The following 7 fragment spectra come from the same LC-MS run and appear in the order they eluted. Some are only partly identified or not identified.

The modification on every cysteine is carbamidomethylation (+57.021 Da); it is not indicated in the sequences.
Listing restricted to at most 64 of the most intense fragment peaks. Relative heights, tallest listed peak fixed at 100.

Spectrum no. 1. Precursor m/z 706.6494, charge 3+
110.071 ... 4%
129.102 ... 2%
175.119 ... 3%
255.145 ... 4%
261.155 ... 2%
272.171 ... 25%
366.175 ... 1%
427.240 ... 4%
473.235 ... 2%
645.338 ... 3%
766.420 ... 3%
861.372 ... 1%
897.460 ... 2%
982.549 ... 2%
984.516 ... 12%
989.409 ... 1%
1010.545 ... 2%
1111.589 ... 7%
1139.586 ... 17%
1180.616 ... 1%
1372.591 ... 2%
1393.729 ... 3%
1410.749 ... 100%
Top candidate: CTGHSSYITHLDWSPDNK
Confidence in the match: 0.60
Close rivals: something else 0.40
Fragment annotation:
110.071 ... 4% = H immonium
129.102 ... 2% = y_1-H2O+
175.119 ... 3% = unknown
255.145 ... 4% = unknown
261.155 ... 2% = y_2+
272.171 ... 25% = unknown
366.175 ... 1% = unknown
427.240 ... 4% = unknown
473.235 ... 2% = y_4+
645.338 ... 3% = unknown
766.420 ... 3% = unknown
861.372 ... 1% = y_7+
897.460 ... 2% = unknown
982.549 ... 2% = unknown
984.516 ... 12% = unknown
989.409 ... 1% = b_9-H2O+
1010.545 ... 2% = unknown
1111.589 ... 7% = unknown
1139.586 ... 17% = unknown
1180.616 ... 1% = unknown
1372.591 ... 2% = b_12+
1393.729 ... 3% = unknown
1410.749 ... 100% = unknown

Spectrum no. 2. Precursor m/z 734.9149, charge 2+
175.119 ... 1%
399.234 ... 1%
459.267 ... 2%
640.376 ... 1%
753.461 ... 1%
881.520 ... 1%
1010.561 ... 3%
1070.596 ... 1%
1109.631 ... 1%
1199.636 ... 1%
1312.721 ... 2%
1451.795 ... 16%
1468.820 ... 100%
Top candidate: RLELQLQEVQGR
Confidence in the match: 0.90
Monoisotopic mass: 1467.8158 Da
Error: -0.4 ppm
Residues whose order the peaks leave open: L4-Q5, Q10-G11
Fragment annotation:
175.119 ... 1% = y_1+
399.234 ... 1% = b_3+
459.267 ... 2% = y_4+
640.376 ... 1% = b_5+
753.461 ... 1% = b_6+
881.520 ... 1% = b_7+
1010.561 ... 3% = b_8+
1070.596 ... 1% = y_9+
1109.631 ... 1% = b_9+
1199.636 ... 1% = y_10+
1312.721 ... 2% = y_11+
1451.795 ... 16% = unknown
1468.820 ... 100% = p+

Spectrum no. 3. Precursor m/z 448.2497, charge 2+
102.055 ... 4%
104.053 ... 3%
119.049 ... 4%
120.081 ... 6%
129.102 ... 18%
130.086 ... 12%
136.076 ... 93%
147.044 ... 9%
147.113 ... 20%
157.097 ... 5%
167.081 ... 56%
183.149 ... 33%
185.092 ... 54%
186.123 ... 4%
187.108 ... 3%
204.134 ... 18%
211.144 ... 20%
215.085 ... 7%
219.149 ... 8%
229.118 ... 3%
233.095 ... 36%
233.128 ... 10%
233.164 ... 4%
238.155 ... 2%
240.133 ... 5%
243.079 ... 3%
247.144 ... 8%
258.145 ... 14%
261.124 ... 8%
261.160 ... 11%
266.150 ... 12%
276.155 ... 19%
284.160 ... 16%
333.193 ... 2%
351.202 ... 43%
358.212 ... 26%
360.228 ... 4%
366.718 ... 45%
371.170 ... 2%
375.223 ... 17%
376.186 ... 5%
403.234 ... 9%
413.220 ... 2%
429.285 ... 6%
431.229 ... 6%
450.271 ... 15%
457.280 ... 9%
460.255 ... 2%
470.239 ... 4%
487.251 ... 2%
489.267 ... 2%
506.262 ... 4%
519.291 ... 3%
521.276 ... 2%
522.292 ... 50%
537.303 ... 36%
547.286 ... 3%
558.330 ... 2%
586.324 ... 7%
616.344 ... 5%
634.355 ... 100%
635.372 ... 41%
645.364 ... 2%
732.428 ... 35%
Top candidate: YPIFVEK
Confidence in the match: 0.99
Monoisotopic mass: 894.4851 Da
Error: -0.3 ppm
Residues whose order the peaks leave open: none
Fragment annotation:
102.055 ... 4% = E immonium
104.053 ... 3% = unknown
119.049 ... 4% = unknown
120.081 ... 6% = F immonium
129.102 ... 18% = y_1-H2O+
130.086 ... 12% = y_1-NH3+
136.076 ... 93% = Y immonium
147.044 ... 9% = unknown
147.113 ... 20% = y_1+
157.097 ... 5% = unknown
167.081 ... 56% = unknown
183.149 ... 33% = unknown
185.092 ... 54% = unknown
186.123 ... 4% = unknown
187.108 ... 3% = unknown
204.134 ... 18% = unknown
211.144 ... 20% = unknown
215.085 ... 7% = unknown
219.149 ... 8% = unknown
229.118 ... 3% = unknown
233.095 ... 36% = unknown
233.128 ... 10% = a_2+
233.164 ... 4% = unknown
238.155 ... 2% = unknown
240.133 ... 5% = unknown
243.079 ... 3% = unknown
247.144 ... 8% = unknown
258.145 ... 14% = y_2-H2O+
261.124 ... 8% = b_2+
261.160 ... 11% = unknown
266.150 ... 12% = unknown
276.155 ... 19% = y_2+
284.160 ... 16% = unknown
333.193 ... 2% = unknown
351.202 ... 43% = unknown
358.212 ... 26% = int(PIF)
360.228 ... 4% = int(IFV)
366.718 ... 45% = y_6++
371.170 ... 2% = unknown
375.223 ... 17% = y_3+
376.186 ... 5% = int(FVE)
403.234 ... 9% = unknown
413.220 ... 2% = unknown
429.285 ... 6% = unknown
431.229 ... 6% = unknown
450.271 ... 15% = unknown
457.280 ... 9% = int(PIFV)
460.255 ... 2% = unknown
470.239 ... 4% = unknown
487.251 ... 2% = unknown
489.267 ... 2% = int(IFVE)
506.262 ... 4% = unknown
519.291 ... 3% = unknown
521.276 ... 2% = b_4+
522.292 ... 50% = y_4+
537.303 ... 36% = unknown
547.286 ... 3% = unknown
558.330 ... 2% = unknown
586.324 ... 7% = int(PIFVE)
616.344 ... 5% = unknown
634.355 ... 100% = unknown
635.372 ... 41% = y_5+
645.364 ... 2% = unknown
732.428 ... 35% = y_6+

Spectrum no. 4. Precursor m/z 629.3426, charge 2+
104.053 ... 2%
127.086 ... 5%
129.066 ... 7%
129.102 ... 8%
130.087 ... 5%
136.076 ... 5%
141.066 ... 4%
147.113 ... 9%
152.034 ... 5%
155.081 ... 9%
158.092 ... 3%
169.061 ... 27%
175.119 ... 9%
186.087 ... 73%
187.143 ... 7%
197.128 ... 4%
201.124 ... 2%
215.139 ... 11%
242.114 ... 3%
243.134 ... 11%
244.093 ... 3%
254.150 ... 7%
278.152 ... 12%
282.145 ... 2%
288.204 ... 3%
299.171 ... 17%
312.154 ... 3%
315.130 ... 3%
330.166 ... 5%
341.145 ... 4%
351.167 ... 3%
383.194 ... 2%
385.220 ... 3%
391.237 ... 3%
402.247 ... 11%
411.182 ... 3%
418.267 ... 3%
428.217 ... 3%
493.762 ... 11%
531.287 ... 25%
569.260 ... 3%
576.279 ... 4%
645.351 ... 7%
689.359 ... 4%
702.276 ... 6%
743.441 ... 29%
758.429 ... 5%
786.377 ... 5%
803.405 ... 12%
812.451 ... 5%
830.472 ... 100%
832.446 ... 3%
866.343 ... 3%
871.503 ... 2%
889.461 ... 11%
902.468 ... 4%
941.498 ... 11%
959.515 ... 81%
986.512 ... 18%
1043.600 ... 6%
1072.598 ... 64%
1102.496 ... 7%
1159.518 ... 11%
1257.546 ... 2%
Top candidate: GQLESIVENIR
Confidence in the match: 0.99
Monoisotopic mass: 1256.6725 Da
Error: -1.4 ppm
Residues whose order the peaks leave open: G1-Q2, I6-V7
Fragment annotation:
104.053 ... 2% = unknown
127.086 ... 5% = unknown
129.066 ... 7% = unknown
129.102 ... 8% = unknown
130.087 ... 5% = unknown
136.076 ... 5% = unknown
141.066 ... 4% = unknown
147.113 ... 9% = unknown
152.034 ... 5% = unknown
155.081 ... 9% = unknown
158.092 ... 3% = a_2+
169.061 ... 27% = b_2-NH3+
175.119 ... 9% = y_1+
186.087 ... 73% = b_2+
187.143 ... 7% = unknown
197.128 ... 4% = unknown
201.124 ... 2% = int(SI)
215.139 ... 11% = int(LE-CO)
242.114 ... 3% = unknown
243.134 ... 11% = int(LE)
244.093 ... 3% = int(EN)
254.150 ... 7% = unknown
278.152 ... 12% = unknown
282.145 ... 2% = b_3-NH3+
288.204 ... 3% = y_2+
299.171 ... 17% = b_3+
312.154 ... 3% = int(LES-H2O)
315.130 ... 3% = unknown
330.166 ... 5% = int(LES)
341.145 ... 4% = unknown
351.167 ... 3% = unknown
383.194 ... 2% = unknown
385.220 ... 3% = y_3-NH3+
391.237 ... 3% = unknown
402.247 ... 11% = y_3+
411.182 ... 3% = unknown
418.267 ... 3% = unknown
428.217 ... 3% = b_4+
493.762 ... 11% = unknown
531.287 ... 25% = y_4+
569.260 ... 3% = unknown
576.279 ... 4% = unknown
645.351 ... 7% = unknown
689.359 ... 4% = unknown
702.276 ... 6% = unknown
743.441 ... 29% = y_6+
758.429 ... 5% = unknown
786.377 ... 5% = unknown
803.405 ... 12% = unknown
812.451 ... 5% = unknown
830.472 ... 100% = y_7+
832.446 ... 3% = unknown
866.343 ... 3% = unknown
871.503 ... 2% = unknown
889.461 ... 11% = unknown
902.468 ... 4% = unknown
941.498 ... 11% = y_8-H2O+
959.515 ... 81% = y_8+
986.512 ... 18% = unknown
1043.600 ... 6% = unknown
1072.598 ... 64% = y_9+
1102.496 ... 7% = unknown
1159.518 ... 11% = unknown
1257.546 ... 2% = unknown

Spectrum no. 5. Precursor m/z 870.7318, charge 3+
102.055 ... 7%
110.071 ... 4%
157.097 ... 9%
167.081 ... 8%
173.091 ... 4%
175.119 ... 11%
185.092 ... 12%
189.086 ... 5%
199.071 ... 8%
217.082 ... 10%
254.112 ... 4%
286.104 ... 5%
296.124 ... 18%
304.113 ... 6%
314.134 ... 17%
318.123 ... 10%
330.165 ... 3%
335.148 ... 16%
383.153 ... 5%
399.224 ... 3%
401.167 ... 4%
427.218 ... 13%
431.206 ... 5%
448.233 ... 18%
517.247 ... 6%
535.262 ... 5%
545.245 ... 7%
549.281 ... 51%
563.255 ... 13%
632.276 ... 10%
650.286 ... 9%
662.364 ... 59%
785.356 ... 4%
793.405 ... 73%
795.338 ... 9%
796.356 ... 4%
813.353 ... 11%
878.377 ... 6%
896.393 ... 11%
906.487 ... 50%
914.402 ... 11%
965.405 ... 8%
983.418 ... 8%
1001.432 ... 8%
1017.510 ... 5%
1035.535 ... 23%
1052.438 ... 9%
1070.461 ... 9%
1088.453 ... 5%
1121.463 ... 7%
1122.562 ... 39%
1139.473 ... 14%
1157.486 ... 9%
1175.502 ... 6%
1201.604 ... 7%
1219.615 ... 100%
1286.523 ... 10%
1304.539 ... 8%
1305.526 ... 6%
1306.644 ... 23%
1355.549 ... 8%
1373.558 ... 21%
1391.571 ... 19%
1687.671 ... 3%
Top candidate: EAGPAHSYTSSSESPSELMLTLCR
Confidence in the match: 0.99
Monoisotopic mass: 2609.1738 Da
Error: -0.1 ppm
Residues whose order the peaks leave open: E1-H6
Fragment annotation:
102.055 ... 7% = a_1+
110.071 ... 4% = H immonium
157.097 ... 9% = int(SP-CO)
167.081 ... 8% = int(SP-H2O)
173.091 ... 4% = a_2+
175.119 ... 11% = y_1+
185.092 ... 12% = int(SP)
189.086 ... 5% = int(TS)
199.071 ... 8% = int(SE-H2O)
217.082 ... 10% = int(SE)
254.112 ... 4% = unknown
286.104 ... 5% = int(SSE-H2O)
296.124 ... 18% = int(ESP-H2O)
304.113 ... 6% = int(SSE)
314.134 ... 17% = int(ESP)
318.123 ... 10% = y_2-NH3+
330.165 ... 3% = int(SEL)
335.148 ... 16% = y_2+
383.153 ... 5% = unknown
399.224 ... 3% = unknown
401.167 ... 4% = int(SESP)
427.218 ... 13% = int(PSEL)
431.206 ... 5% = y_3-NH3+
448.233 ... 18% = y_3+
517.247 ... 6% = unknown
535.262 ... 5% = a_6+
545.245 ... 7% = b_6-H2O+
549.281 ... 51% = y_4+
563.255 ... 13% = b_6+
632.276 ... 10% = b_7-H2O+
650.286 ... 9% = b_7+
662.364 ... 59% = y_5+
785.356 ... 4% = a_8+
793.405 ... 73% = y_6+
795.338 ... 9% = b_8-H2O+
796.356 ... 4% = unknown
813.353 ... 11% = b_8+
878.377 ... 6% = unknown
896.393 ... 11% = b_9-H2O+
906.487 ... 50% = y_7+
914.402 ... 11% = b_9+
965.405 ... 8% = unknown
983.418 ... 8% = b_10-H2O+
1001.432 ... 8% = b_10+
1017.510 ... 5% = y_8-H2O+
1035.535 ... 23% = y_8+
1052.438 ... 9% = unknown
1070.461 ... 9% = b_11-H2O+
1088.453 ... 5% = b_11+
1121.463 ... 7% = unknown
1122.562 ... 39% = y_9+
1139.473 ... 14% = unknown
1157.486 ... 9% = b_12-H2O+
1175.502 ... 6% = b_12+
1201.604 ... 7% = y_10-H2O+
1219.615 ... 100% = y_10+
1286.523 ... 10% = b_13-H2O+
1304.539 ... 8% = b_13+
1305.526 ... 6% = unknown
1306.644 ... 23% = y_11+
1355.549 ... 8% = unknown
1373.558 ... 21% = b_14-H2O+
1391.571 ... 19% = b_14+
1687.671 ... 3% = unknown

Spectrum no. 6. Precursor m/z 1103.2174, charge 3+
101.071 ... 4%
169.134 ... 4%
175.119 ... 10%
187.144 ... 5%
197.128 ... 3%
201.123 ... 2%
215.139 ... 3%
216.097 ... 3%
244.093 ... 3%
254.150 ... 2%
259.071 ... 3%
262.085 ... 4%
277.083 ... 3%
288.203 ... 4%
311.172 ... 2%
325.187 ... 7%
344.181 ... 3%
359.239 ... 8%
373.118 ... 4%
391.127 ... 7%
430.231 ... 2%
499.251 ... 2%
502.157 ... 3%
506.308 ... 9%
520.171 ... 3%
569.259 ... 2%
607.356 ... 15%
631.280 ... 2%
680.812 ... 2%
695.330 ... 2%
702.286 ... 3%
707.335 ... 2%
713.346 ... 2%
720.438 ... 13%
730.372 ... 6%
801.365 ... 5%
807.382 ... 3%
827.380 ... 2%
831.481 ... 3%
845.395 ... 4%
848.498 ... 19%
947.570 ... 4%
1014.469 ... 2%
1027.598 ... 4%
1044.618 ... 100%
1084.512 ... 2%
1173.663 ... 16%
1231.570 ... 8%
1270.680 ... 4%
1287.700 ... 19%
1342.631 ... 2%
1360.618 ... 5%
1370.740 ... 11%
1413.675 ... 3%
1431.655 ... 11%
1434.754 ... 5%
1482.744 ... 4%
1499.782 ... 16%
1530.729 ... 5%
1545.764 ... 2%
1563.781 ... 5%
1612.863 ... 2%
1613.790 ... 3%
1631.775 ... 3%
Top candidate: LSQTSNVDKEEEAVTIEM[+15.9949]NEPVQLTFALR
Confidence in the match: 0.99
Monoisotopic mass: 3306.6290 Da
Error: +0.4 ppm
Residues whose order the peaks leave open: L1-S2, Q3-T4, S5-V7, K9-E11, E17-M18
Fragment annotation:
101.071 ... 4% = Q immonium
169.134 ... 4% = int(PV-CO)
175.119 ... 10% = y_1+
187.144 ... 5% = int(TI-CO)
197.128 ... 3% = int(PV)
201.123 ... 2% = b_2+
215.139 ... 3% = int(TI)
216.097 ... 3% = int(SQ)
244.093 ... 3% = int(NE)
254.150 ... 2% = unknown
259.071 ... 3% = unknown
262.085 ... 4% = int(M[+15.9949]N)
277.083 ... 3% = int(EM[+15.9949])
288.203 ... 4% = y_2+
311.172 ... 2% = b_3-H2O+
325.187 ... 7% = int(PVQ)
344.181 ... 3% = int(TIE)
359.239 ... 8% = y_3+
373.118 ... 4% = int(EM[+15.9949]N-H2O)
391.127 ... 7% = int(EM[+15.9949]N)
430.231 ... 2% = b_4+
499.251 ... 2% = b_5-H2O+
502.157 ... 3% = unknown
506.308 ... 9% = y_4+
520.171 ... 3% = int(EM[+15.9949]NE)
569.259 ... 2% = unknown
607.356 ... 15% = y_5+
631.280 ... 2% = unknown
680.812 ... 2% = b_12++
695.330 ... 2% = unknown
702.286 ... 3% = unknown
707.335 ... 2% = b_13-H2O++
713.346 ... 2% = b_7-NH3+
720.438 ... 13% = y_6+
730.372 ... 6% = b_7+
801.365 ... 5% = unknown
807.382 ... 3% = b_15-H2O++
827.380 ... 2% = b_8-H2O+
831.481 ... 3% = unknown
845.395 ... 4% = b_8+
848.498 ... 19% = y_7+
947.570 ... 4% = y_8+
1014.469 ... 2% = unknown
1027.598 ... 4% = y_9-NH3+
1044.618 ... 100% = y_9+
1084.512 ... 2% = unknown
1173.663 ... 16% = y_10+
1231.570 ... 8% = b_11+
1270.680 ... 4% = y_11-NH3+
1287.700 ... 19% = y_11+
1342.631 ... 2% = unknown
1360.618 ... 5% = b_12+
1370.740 ... 11% = y_12-CH4SO+
1413.675 ... 3% = unknown
1431.655 ... 11% = b_13+
1434.754 ... 5% = unknown
1482.744 ... 4% = unknown
1499.782 ... 16% = y_13-CH4SO+
1530.729 ... 5% = b_14+
1545.764 ... 2% = y_13-H2O+
1563.781 ... 5% = y_13+
1612.863 ... 2% = y_14-CH4SO+
1613.790 ... 3% = unknown
1631.775 ... 3% = b_15+

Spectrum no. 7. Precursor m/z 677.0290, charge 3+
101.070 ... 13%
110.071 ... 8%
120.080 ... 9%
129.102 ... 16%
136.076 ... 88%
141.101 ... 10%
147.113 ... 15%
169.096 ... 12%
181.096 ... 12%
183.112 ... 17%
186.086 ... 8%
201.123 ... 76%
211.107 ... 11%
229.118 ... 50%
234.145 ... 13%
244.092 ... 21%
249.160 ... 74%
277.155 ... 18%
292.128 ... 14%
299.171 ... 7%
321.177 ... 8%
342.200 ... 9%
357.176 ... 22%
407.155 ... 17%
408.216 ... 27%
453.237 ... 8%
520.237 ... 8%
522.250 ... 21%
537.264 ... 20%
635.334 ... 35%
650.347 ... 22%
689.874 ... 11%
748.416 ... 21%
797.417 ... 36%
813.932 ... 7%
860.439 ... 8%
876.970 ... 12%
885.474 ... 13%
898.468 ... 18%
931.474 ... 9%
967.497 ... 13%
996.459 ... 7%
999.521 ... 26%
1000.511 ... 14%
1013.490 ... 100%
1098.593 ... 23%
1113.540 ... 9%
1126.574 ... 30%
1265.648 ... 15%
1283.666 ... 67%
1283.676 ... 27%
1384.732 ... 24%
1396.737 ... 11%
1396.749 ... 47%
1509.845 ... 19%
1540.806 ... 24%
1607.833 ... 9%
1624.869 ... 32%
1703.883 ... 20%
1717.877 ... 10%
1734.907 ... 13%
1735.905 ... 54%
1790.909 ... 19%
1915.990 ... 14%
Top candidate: IYQDLLGQVNHLLNSSSK
Confidence in the match: 0.99
Monoisotopic mass: 2028.0640 Da
Error: +0.6 ppm
Residues whose order the peaks leave open: G7-Q8
Fragment annotation:
101.070 ... 13% = Q immonium
110.071 ... 8% = H immonium
120.080 ... 9% = unknown
129.102 ... 16% = y_1-H2O+
136.076 ... 88% = Y immonium
141.101 ... 10% = unknown
147.113 ... 15% = y_1+
169.096 ... 12% = unknown
181.096 ... 12% = unknown
183.112 ... 17% = unknown
186.086 ... 8% = int(GQ)
201.123 ... 76% = int(DL-CO)
211.107 ... 11% = unknown
229.118 ... 50% = int(DL)
234.145 ... 13% = y_2+
244.092 ... 21% = int(QD)
249.160 ... 74% = a_2+
277.155 ... 18% = b_2+
292.128 ... 14% = int(YQ)
299.171 ... 7% = int(LGQ)
321.177 ... 8% = y_3+
342.200 ... 9% = int(DLL)
357.176 ... 22% = int(QDL)
407.155 ... 17% = int(YQD)
408.216 ... 27% = y_4+
453.237 ... 8% = unknown
520.237 ... 8% = b_4+
522.250 ... 21% = y_5+
537.264 ... 20% = unknown
635.334 ... 35% = y_6+
650.347 ... 22% = unknown
689.874 ... 11% = y_13-H2O++
748.416 ... 21% = y_7+
797.417 ... 36% = unknown
813.932 ... 7% = unknown
860.439 ... 8% = unknown
876.970 ... 12% = y_16++
885.474 ... 13% = y_8+
898.468 ... 18% = b_16++
931.474 ... 9% = b_8+
967.497 ... 13% = unknown
996.459 ... 7% = unknown
999.521 ... 26% = y_9+
1000.511 ... 14% = unknown
1013.490 ... 100% = unknown
1098.593 ... 23% = y_10+
1113.540 ... 9% = unknown
1126.574 ... 30% = b_10-H2O+
1265.648 ... 15% = y_12-H2O+
1283.666 ... 67% = y_12+
1283.676 ... 27% = unknown
1384.732 ... 24% = unknown
1396.737 ... 11% = unknown
1396.749 ... 47% = y_13+
1509.845 ... 19% = y_14+
1540.806 ... 24% = unknown
1607.833 ... 9% = y_15-NH3+
1624.869 ... 32% = y_15+
1703.883 ... 20% = unknown
1717.877 ... 10% = unknown
1734.907 ... 13% = y_16-H2O+
1735.905 ... 54% = y_16-NH3+
1790.909 ... 19% = unknown
1915.990 ... 14% = y_17+

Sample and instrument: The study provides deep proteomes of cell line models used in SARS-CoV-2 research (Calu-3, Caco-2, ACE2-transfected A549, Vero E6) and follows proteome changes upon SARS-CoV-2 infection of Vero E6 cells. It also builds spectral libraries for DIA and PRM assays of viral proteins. The sample: material: cells. Cleaved with trypsin. Run on Orbitrap Fusion Lumos.